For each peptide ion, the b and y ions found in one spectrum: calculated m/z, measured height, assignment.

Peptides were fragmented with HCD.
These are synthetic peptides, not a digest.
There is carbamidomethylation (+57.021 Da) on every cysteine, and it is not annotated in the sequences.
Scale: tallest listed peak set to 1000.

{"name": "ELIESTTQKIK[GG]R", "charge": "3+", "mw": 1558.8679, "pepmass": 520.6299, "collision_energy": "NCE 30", "peaks": [[175.12,30,"y1"],[243.13,160,"b2"],[329.72,20,"y4²⁺"],[356.22,10,"b3"],[417.26,70,"y2"],[444.27,80,"y6²⁺"],[494.80,110,"y7²⁺"],[530.34,100,"y3"],[538.31,590,"y8²⁺"],[602.84,1000,"y9²⁺"],[658.44,90,"y4"],[659.38,650,"y10²⁺"],[715.92,30,"y11²⁺"],[786.49,50,"y5"],[887.54,50,"y6"],[988.59,10,"y7"],[1075.62,20,"y8"]]}

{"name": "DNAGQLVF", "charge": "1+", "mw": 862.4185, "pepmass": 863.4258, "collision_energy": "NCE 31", "peaks": [[230.08,860,"b2"],[301.11,870,"b3"],[358.14,620,"b4"],[486.19,840,"b5"],[599.28,1000,"b6"],[698.35,110,"b7"]]}

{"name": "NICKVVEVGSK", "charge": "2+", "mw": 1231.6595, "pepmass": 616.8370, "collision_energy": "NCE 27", "peaks": [[147.11,110,"y1"],[228.13,230,"b2"],[234.14,70,"y2"],[291.17,240,"y3"],[388.16,180,"b3"],[390.23,250,"y4"],[500.27,20,"b9²⁺"],[503.27,1000,"y9²⁺"],[516.26,30,"b4"],[519.28,160,"y5"],[559.82,300,"y10²⁺"],[615.33,130,"b5"],[618.35,300,"y6"],[714.40,90,"b6"],[717.41,380,"y7"],[843.44,140,"b7"],[845.51,350,"y8"],[942.51,80,"b8"],[1005.54,930,"y9"],[1086.56,30,"b10"],[1118.62,30,"y10"]]}

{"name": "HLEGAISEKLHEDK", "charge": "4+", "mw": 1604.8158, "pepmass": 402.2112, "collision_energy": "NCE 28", "peaks": [[147.11,80,"y1"],[251.15,180,"b2"],[262.14,100,"y2"],[300.16,10,"y7³⁺"],[329.17,100,"y8³⁺"],[366.86,50,"y9³⁺"],[380.19,50,"b3"],[385.21,100,"y6²⁺"],[391.18,50,"y3"],[419.21,10,"b8²⁺"],[437.21,260,"b4"],[449.74,60,"y7²⁺"],[493.25,1000,"y8²⁺"],[508.25,790,"b5"],[528.24,130,"y4"],[549.79,130,"y9²⁺"],[613.82,10,"y11²⁺"],[621.34,40,"b6"],[641.33,140,"y5"],[769.42,90,"y6"],[898.46,10,"y7"],[985.49,20,"y8"]]}

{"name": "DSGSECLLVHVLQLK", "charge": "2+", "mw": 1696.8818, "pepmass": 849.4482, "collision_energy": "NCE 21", "peaks": [[147.11,240,"y1"],[260.20,350,"y2"],[388.26,300,"y3"],[476.16,110,"b5"],[501.34,270,"y4"],[600.41,210,"y5"],[611.87,280,"y10²⁺"],[636.19,110,"b6"],[676.39,120,"y11²⁺"],[719.85,270,"b13²⁺"],[737.47,850,"y6"],[748.42,300,"y13²⁺"],[749.28,240,"b7"],[776.40,210,"b14²⁺"],[791.93,1000,"y14²⁺"],[836.54,550,"y7"],[862.36,360,"b8"],[949.62,280,"y8"],[961.43,440,"b9"],[1062.70,90,"y9"],[1098.49,200,"b10"],[1197.56,300,"b11"],[1222.73,250,"y10"],[1310.64,270,"b12"],[1438.70,190,"b13"],[1551.78,230,"b14"]]}

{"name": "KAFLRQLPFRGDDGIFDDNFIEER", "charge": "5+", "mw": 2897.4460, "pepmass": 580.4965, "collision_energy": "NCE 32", "peaks": [[175.12,230,"y1"],[200.14,10,"b2"],[273.65,70,"y4²⁺"],[304.16,340,"y2"],[347.18,40,"y5²⁺"],[429.27,30,"b7²⁺"],[433.20,1000,"y3"],[515.62,20,"b13³⁺"],[534.62,120,"b14³⁺"],[546.29,690,"y4"],[572.32,60,"b15³⁺"],[621.34,20,"b16³⁺"],[659.68,100,"b17³⁺"],[693.36,140,"y5"],[698.03,80,"b18³⁺"],[715.41,40,"b12²⁺"],[736.04,20,"b19³⁺"],[772.92,100,"b13²⁺"],[785.06,20,"b20³⁺"],[801.43,460,"b14²⁺"],[807.40,20,"y6"],[857.97,460,"b15²⁺"],[931.51,80,"b16²⁺"],[989.02,50,"b17²⁺"],[1046.53,130,"b18²⁺"],[1103.56,60,"b19²⁺"]]}

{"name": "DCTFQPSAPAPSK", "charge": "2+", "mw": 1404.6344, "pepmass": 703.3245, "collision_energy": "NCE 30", "peaks": [[234.14,20,"y2"],[276.06,150,"b2"],[331.20,260,"y3"],[377.11,140,"b3"],[402.23,30,"y4"],[499.29,310,"y5"],[524.18,30,"b4"],[570.32,60,"y6"],[652.24,30,"b5"],[657.36,40,"y7"],[754.41,1000,"y8"],[882.47,110,"y9"],[907.36,20,"b8"],[1029.54,140,"y10"],[1130.58,120,"y11"]]}

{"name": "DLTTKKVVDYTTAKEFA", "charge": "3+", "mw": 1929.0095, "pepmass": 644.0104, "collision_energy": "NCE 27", "peaks": [[229.12,1000,"b2"],[237.12,571,"y2"],[330.17,286,"b3"],[494.26,286,"y4"],[500.79,571,"b9²⁺"],[559.31,286,"b5"],[565.30,857,"y5"],[582.32,286,"b10²⁺"],[632.84,143,"b11²⁺"],[666.35,714,"y6"],[686.36,143,"y12²⁺"],[718.89,143,"b13²⁺"],[750.41,286,"y13²⁺"],[767.39,714,"y7"],[782.93,286,"b14²⁺"],[786.47,143,"b7"],[800.93,428,"y14²⁺"],[847.45,714,"b15²⁺"],[851.46,1000,"y15²⁺"],[885.54,286,"b8"],[920.99,286,"b16²⁺"],[930.46,428,"y8"],[1000.57,143,"b9"],[1045.48,286,"y9"]]}

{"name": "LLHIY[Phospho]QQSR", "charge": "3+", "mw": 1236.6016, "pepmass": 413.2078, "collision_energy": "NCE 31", "peaks": [[175.12,290,"y1"],[262.15,570,"y2"],[360.68,20,"b5²⁺"],[364.23,1000,"b3"],[381.15,190,"y5²⁺"],[390.21,500,"y3"],[424.71,60,"b6²⁺"],[437.69,20,"y6²⁺"],[477.32,230,"b4"],[506.22,720,"y7²⁺"],[518.27,220,"y4"],[562.77,230,"y8²⁺"],[720.35,220,"b5"],[761.30,390,"y5"],[848.41,30,"b6"],[874.38,610,"y6"]]}

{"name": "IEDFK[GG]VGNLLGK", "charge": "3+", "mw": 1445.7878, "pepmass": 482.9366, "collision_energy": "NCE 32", "peaks": [[147.11,120,"y1"],[204.13,520,"y2"],[243.13,310,"b2"],[317.22,310,"y3"],[358.16,200,"b3"],[430.30,120,"y4"],[471.79,50,"y8²⁺"],[505.23,200,"b4"],[544.35,120,"y5"],[545.32,140,"y9²⁺"],[601.37,1000,"y6"],[700.44,690,"y7"],[747.37,80,"b5"],[942.57,100,"y8"]]}

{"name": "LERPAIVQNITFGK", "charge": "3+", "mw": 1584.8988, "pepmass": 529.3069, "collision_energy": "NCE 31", "peaks": [[147.11,30,"y1"],[204.13,120,"y2"],[284.17,30,"b5²⁺"],[340.71,40,"b6²⁺"],[351.20,160,"y3"],[390.24,40,"b7²⁺"],[399.24,50,"b3"],[452.25,310,"y4"],[454.27,30,"b8²⁺"],[511.29,20,"b9²⁺"],[565.33,120,"y5"],[567.32,370,"b5"],[567.84,10,"b10²⁺"],[672.39,20,"y12²⁺"],[679.38,310,"y6"],[680.41,1000,"b6"],[736.91,30,"y13²⁺"],[779.48,290,"b7"],[807.44,200,"y7"],[906.50,70,"y8"],[907.54,90,"b8"],[1021.58,70,"b9"]]}